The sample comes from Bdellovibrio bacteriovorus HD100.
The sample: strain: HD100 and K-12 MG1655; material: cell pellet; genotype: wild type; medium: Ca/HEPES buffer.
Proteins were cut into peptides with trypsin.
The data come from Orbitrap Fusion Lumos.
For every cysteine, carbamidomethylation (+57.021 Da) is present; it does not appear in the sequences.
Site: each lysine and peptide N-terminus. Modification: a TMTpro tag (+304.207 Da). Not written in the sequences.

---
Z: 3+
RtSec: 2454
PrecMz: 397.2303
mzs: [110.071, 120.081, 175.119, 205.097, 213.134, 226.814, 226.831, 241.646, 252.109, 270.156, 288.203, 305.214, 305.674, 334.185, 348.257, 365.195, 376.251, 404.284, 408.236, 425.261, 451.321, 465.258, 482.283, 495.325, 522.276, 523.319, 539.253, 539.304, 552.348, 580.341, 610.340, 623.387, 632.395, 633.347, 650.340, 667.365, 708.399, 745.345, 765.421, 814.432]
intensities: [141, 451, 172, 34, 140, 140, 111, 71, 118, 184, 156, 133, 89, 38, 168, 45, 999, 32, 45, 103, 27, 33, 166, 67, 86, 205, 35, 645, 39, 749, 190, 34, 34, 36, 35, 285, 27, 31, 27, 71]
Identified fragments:
* 110.07 = immonium H
* 120.08 = immonium F
* 175.12 = y1
* 205.10 = internal FG
* 213.13 = y3^2
* 241.65 = y4^2
* 252.11 = internal GGH
* 270.16 = y5^2
* 288.20 = y2
* 305.21 = whole tag
* 305.67 = y6^2
* 334.19 = y7^2
* 348.26 = a1
* 365.20 = internal GGHL
* 376.25 = b1
* 408.24 = y3-NH3
* 425.26 = y3
* 465.26 = y4-NH3
* 482.28 = y4
* 495.33 = a2
* 522.28 = y5-NH3
* 523.32 = b2
* 539.30 = y5
* 552.35 = a3
* 580.34 = b3
* 610.34 = y6
* 650.34 = y7-NH3
* 667.37 = y7
* 708.40 = b5
* 765.42 = b6
* 814.43 = y8
Matches:
1) AFGAGGHLR - leaning
2) AFGAGGHIR - doubtful
Observed mass: 1188.669 Da